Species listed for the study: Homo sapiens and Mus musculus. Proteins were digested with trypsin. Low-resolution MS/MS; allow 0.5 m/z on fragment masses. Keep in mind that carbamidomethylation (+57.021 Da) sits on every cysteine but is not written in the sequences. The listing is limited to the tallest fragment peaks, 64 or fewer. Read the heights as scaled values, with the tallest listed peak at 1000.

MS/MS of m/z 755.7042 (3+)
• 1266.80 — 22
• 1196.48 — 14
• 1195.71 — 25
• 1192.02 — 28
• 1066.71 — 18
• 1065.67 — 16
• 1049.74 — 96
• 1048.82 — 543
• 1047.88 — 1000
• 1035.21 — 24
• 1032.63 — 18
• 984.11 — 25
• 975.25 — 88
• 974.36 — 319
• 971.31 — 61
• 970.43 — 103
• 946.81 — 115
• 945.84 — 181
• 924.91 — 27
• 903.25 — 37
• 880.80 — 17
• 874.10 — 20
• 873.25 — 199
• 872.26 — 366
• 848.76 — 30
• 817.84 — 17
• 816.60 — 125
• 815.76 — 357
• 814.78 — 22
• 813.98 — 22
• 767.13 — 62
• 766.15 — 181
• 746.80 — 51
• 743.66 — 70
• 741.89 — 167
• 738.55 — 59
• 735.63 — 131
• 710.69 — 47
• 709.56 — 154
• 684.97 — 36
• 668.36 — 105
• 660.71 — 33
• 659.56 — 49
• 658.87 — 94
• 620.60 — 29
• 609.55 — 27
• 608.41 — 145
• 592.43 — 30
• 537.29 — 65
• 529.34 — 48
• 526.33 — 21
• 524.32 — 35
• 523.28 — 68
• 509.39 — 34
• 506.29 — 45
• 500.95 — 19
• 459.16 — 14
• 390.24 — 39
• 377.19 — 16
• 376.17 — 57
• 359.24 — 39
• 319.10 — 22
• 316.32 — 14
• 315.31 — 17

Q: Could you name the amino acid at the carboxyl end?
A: It is arginine (R).

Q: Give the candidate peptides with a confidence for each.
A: [Carbamyl]-QFGFIVLTTSAGIMDHEEAR
Est. probability: 85%

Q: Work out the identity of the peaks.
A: 319.10 [b2] | 376.17 [b3] | 377.19 [b3 isotope] | 506.29 [b4-17] | 523.28 [b4] | 529.34 [y9^2+] | 608.41 [y11^2+] | 658.87 [y12^2+] | 709.56 [y13^2+] | 735.63 [b6] | 766.15 [y14^2+] | 815.76 [y15^2+] | 872.26 [y16^2+] | 945.84 [y17^2+ or b17^2+] | 974.36 [y18^2+] | 1047.88 [y19^2+]

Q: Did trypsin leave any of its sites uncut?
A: There are none.

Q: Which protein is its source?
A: Small ribosomal subunit protein uS8 (RPS15A, P62244, Homo sapiens), residues 98 to 117.